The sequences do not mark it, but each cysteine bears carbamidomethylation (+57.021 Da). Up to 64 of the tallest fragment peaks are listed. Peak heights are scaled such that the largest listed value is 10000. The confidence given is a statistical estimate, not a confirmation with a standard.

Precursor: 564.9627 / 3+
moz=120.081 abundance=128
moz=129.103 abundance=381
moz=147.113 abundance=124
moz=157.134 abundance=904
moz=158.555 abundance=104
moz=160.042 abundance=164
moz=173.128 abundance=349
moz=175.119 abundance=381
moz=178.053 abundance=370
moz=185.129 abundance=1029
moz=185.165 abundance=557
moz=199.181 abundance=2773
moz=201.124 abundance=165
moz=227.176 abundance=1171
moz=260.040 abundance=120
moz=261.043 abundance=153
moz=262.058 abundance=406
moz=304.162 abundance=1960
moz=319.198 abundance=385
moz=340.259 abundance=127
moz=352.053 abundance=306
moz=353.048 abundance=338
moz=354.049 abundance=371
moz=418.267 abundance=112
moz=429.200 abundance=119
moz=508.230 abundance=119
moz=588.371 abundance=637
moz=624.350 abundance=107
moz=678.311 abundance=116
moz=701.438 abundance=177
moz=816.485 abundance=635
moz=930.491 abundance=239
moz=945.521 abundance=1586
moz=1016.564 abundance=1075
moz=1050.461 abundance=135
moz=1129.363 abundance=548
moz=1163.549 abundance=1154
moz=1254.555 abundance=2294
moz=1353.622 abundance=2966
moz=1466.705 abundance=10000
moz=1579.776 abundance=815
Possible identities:
1) LILVCGRYEGIDER	fairly confident
Chemical formula: C73H121N21O23S; Error: -0.1 ppm; Backbone bonds with an ion: 6 of 13; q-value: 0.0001; Source protein: tRNA (guanine-N(1)-)-methyltransferase (trmD, P0A875); Position in protein: 108-121; Organism: Escherichia coli; Residues whose order the peaks leave open: C5-D12
Annotated peaks: y12 (1466.705); y11 (1353.622); a2 (199.181); y10 (1254.555); y2 (304.162); b2 (227.176); y13 (1579.776); y1 (175.119); b3 (340.259)

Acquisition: organism=Escherichia coli. Sample details: strain: chi1488 (minicell-producing); material: minicells (cell poles); extract: anti-GFP pull-down of MS2-GFP-bound RNA, on-bead tryptic digest. For digestion, trypsin was used. MS/MS acquired on Q Exactive Plus. Peaks come from MaxQuant's processed lists, in which most multiply charged fragments are given as 1+.